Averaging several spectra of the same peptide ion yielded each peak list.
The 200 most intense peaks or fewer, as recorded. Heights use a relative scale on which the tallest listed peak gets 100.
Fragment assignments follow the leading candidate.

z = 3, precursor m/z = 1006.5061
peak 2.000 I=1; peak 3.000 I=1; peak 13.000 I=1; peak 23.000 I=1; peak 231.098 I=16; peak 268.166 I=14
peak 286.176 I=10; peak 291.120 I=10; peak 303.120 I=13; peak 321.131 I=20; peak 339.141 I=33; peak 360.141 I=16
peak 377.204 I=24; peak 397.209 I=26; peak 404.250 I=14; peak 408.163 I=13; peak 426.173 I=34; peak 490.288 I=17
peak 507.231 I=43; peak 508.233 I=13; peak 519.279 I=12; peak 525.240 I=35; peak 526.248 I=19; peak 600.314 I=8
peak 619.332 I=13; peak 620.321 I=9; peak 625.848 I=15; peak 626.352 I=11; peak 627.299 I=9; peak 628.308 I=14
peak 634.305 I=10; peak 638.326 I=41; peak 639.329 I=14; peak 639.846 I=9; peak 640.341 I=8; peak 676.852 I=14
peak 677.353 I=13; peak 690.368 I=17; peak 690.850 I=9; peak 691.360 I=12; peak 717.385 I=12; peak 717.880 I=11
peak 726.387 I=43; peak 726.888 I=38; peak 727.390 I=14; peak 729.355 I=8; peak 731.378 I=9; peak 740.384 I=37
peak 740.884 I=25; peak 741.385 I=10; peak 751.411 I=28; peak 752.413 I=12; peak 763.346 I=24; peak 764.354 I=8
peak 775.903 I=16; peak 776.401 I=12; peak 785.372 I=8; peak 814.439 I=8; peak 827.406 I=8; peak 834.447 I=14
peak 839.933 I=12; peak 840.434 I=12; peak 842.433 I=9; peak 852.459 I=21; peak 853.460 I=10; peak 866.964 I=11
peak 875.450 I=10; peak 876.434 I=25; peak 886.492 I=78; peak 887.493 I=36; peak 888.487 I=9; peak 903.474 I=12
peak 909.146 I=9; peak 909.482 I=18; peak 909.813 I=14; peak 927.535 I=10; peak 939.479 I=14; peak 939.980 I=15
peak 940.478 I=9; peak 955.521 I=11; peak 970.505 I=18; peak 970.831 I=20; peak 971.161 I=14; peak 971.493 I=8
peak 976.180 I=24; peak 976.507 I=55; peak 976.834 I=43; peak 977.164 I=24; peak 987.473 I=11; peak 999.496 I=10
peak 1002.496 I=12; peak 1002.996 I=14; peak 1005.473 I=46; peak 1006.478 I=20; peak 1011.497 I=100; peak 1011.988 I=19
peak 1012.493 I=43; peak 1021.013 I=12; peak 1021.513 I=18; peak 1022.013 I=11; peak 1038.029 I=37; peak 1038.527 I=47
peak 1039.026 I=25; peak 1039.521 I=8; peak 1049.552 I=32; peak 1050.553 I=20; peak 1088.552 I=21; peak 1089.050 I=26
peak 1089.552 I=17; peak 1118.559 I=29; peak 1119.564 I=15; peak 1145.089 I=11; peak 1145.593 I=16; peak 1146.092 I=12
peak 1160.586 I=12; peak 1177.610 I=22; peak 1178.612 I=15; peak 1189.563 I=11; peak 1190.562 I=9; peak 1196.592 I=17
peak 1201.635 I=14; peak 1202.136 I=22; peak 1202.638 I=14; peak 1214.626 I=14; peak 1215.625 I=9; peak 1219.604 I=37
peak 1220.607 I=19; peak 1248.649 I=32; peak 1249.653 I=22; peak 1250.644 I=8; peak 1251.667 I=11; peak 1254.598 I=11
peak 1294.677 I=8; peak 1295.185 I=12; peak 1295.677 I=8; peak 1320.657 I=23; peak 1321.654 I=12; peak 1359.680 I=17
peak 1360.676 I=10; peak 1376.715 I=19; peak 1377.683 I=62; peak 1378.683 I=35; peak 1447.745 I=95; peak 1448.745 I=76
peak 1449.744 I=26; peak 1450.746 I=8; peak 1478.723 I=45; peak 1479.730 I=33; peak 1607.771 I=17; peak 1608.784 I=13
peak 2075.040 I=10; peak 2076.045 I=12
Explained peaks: y3 +TEK (377.20), y4 +I (490.29), y5 +E (619.33), y6 +A (690.37), y8 +PV (886.49), y9 +Y (1049.55), y10 +Q (1177.61), y11 +A (1248.65), y12 +Q (1376.72), y13 +A (1447.75), y26^3 (939.48), b3 +NSH (339.14), b4 +S (426.17), b5 +V (525.24), b6 +I (638.33), b7 +I (751.41), b8 +T (852.46), y10-NH3 (1160.59), y12-NH3 (1359.68), b3-H2O (321.13), b4-H2O (408.16), b5-H2O (507.23), b6-H2O (620.32), b8-H2O (834.45), b17-H2O^2 (876.43), internal TE (231.10), internal PVA (268.17), internal PVAE (397.21), b5-H2O iso1 (508.23), b5 iso1 (526.25), b6 iso1 (639.33), b6 iso2 (640.34), y6 iso1 (691.36), b7 iso1 (752.41), b8 iso1 (853.46), y8 iso1 (887.49), y8 iso2 (888.49), y9 iso1 (1050.55), y10 iso1 (1178.61), y11 iso1 (1249.65), y11 iso2 (1250.64), y11 iso3 (1251.67), y12-NH3 iso1 (1360.68), y13 iso1 (1448.75), y13 iso2 (1449.74), y13 iso3 (1450.75)
Possible sequences:
1) NSHSVIITPGYGM(carb)AVAQAQYPVAEITEK: 99%
Modified residues: carbamylation on M13 | Elemental formula: C133H209N35O43S | Monoisotopic mass: 3016.4964 Da | Explained intensity: 37% | Backbone bonds with an ion: 17 of 27 | Organism: Escherichia coli | Order taken from the database: N1-S2, P9-V15, P21-V22, T26-K28

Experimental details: Sample species: Escherichia coli. Fragmentation was done with HCD.